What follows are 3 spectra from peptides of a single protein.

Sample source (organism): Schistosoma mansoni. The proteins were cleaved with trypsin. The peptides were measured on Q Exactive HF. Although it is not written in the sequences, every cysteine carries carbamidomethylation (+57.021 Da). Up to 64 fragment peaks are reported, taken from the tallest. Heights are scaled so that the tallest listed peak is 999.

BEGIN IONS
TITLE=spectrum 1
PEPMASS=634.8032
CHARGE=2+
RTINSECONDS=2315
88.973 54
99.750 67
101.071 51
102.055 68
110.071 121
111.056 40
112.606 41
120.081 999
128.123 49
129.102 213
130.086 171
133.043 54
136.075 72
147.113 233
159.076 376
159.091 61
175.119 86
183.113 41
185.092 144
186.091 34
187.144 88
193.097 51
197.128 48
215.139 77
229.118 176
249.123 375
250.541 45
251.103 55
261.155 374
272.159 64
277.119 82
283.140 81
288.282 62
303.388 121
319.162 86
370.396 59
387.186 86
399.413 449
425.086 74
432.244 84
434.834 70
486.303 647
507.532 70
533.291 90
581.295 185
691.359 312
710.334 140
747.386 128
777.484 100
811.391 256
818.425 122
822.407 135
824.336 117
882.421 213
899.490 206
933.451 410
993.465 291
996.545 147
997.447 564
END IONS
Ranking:
- SALDATESM[+15.9949]LSK 0.99
Identified fragments:
ion	m/z
y1	147.113
y5	581.295
y6	710.334
y7	811.391
y8	882.421
y9	997.447
b2	159.076
b3	272.159
b4	387.186
y1-H2O	129.102
y1-NH3	130.086
y7-CH4SO	747.386
y8-CH4SO	818.425
y9-CH4SO	933.451
Imm-E	102.055
Another precursor seems to contribute: FEGNMGTTLGDK [z=2] - b2 277.119, y3 319.162, y4 432.244, y5 533.291, y7 691.359, y10 993.465

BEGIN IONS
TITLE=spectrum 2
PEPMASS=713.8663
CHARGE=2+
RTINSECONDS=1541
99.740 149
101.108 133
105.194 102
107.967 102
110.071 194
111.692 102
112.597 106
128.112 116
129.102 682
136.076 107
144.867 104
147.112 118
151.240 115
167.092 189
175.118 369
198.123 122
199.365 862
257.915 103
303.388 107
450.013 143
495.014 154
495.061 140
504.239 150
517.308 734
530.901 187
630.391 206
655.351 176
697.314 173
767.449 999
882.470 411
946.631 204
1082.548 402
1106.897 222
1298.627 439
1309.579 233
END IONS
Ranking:
- KSEEADHILTQR 0.99
Identified fragments:
ion	m/z
y1	175.118
y4	517.308
y5	630.391
y6	767.449
y7	882.470
y9	1082.548
y11	1298.627
b2-H2O	198.123
a1	101.108
Imm-H	110.071

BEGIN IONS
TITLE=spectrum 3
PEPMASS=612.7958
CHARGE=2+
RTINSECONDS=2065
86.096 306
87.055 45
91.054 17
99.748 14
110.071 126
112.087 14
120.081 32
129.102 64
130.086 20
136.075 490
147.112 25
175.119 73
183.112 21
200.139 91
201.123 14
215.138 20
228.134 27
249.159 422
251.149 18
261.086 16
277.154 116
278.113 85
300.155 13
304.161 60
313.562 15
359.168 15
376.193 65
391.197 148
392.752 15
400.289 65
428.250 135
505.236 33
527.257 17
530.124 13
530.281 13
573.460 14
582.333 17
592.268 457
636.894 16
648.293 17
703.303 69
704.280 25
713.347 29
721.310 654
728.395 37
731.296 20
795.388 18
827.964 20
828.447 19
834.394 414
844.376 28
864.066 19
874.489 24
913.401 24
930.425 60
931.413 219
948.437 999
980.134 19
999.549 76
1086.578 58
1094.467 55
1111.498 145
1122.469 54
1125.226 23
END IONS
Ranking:
- LYNLESENSR 0.99
Identified fragments:
ion	m/z
y1	175.119
y3	376.193
y4	505.236
y5	592.268
y6	721.310
y7	834.394
y8	948.437
y9	1111.498
b2	277.154
b3	391.197
y3-NH3	359.168
y6-H2O	703.303
y6-NH3	704.280
y8-H2O	930.425
y8-NH3	931.413
y9-NH3	1094.467
a2	249.159
int. NL-CO	200.139
int. NL	228.134
int. YN	278.113
Imm-L/I	86.096
Imm-N	87.055
Imm-R-NH3	112.087
Imm-Y	136.075

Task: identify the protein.
TMF_TATA_bd domain-containing protein (A0A3Q0KU06).

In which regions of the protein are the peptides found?
LYNLESENSR (491-500), KSEEADHILTQR (518-529), SALDATESMLSK (749-760).

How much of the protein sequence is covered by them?
The peptides cover 34 of the 1039 residues, i.e. 3%.